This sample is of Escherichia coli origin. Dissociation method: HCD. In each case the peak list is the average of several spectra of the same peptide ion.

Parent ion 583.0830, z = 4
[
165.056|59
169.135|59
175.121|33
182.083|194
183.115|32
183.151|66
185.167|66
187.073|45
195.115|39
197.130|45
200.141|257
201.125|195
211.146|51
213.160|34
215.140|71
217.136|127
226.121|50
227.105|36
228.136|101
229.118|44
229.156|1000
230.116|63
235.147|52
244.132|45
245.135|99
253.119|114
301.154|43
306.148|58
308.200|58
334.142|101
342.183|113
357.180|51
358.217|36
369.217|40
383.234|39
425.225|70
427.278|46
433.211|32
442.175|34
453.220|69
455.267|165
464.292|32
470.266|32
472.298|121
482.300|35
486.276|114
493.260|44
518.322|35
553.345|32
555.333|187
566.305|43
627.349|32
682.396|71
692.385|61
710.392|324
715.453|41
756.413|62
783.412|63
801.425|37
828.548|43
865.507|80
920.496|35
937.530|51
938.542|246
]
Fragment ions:
175.121: y1
518.322: y4
865.507: y7
213.160: b2
555.333: b5
783.412: b14++
185.167: a2
Peptide call: IVKVDGQPLTQWVTFVMLVR [90%]
PTMs: none; Chemical formula: C109H177N27O27S; Monoisotopic mass: 2328.3028 Da; Backbone bonds with an ion: 6 of 19; From protein: Regulator of sigma-E protease RseP (rseP, P0AEH1); Residues: 246-265; Species: Escherichia coli